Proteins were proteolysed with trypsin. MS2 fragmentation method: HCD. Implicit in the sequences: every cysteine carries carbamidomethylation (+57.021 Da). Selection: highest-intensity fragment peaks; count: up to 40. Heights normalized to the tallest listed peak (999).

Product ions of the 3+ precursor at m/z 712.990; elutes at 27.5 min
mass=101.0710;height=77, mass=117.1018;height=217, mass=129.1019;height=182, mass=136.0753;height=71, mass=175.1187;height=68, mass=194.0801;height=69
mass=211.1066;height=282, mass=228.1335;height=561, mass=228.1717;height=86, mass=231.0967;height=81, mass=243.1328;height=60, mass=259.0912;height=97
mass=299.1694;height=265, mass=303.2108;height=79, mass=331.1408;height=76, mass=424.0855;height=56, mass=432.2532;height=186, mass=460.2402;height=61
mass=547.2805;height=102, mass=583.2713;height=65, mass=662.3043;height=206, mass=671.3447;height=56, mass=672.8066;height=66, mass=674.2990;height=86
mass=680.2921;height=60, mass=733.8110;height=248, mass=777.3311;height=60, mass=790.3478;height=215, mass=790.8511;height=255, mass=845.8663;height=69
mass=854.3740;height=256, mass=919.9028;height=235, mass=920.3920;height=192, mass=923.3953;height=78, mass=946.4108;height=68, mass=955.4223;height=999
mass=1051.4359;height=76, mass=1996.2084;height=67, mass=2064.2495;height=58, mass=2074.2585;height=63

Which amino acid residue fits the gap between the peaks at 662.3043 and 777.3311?
The two peaks differ by 115.0268; this matches aspartate (D), residue mass 115.0269.

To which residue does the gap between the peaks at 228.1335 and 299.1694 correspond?
The residue matching the gap of 71.0359 is alanine (A), residue mass 71.0371.

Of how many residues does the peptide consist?
Residues: 18.

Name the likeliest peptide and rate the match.
* VQAMQISSEKEEDDN(deam)EKR (almost certain)

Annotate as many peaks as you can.
imm Q = 101.0710 | y1 = 175.1187 | b2-NH3 = 211.1066 | b2 = 228.1335 | internal EE-CO = 231.0967 | internal EE = 259.0912 | b3 = 299.1694 | y2 = 303.2108 | internal QAM = 331.1408 | y3 = 432.2532 | y4 = 547.2805 | y5 = 662.3043 | b6 = 671.3447 | y12^2 = 733.8110 | y6 = 777.3311 | y13^2 = 790.3478 | y13^2 isotope = 790.8511 | y14-NH3^2 = 845.8663 | y14^2 = 854.3740 | y15^2 = 919.9028 | y16-H2O^2 = 946.4108 | y16^2 = 955.4223

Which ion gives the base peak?
m/z 955.4223, ion y16^2, the last 16 residues (AMQISSEKEEDDNEKR), charge 2+.

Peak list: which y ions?
y1, y2, y3, y4, y5, y6, y12, y13, y14, y15 and y16.

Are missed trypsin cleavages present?
Uncut after K10 and K17; total 2.

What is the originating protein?
Protein CDV3 homolog (CDV3, Q9UKY7), residues 100 to 117.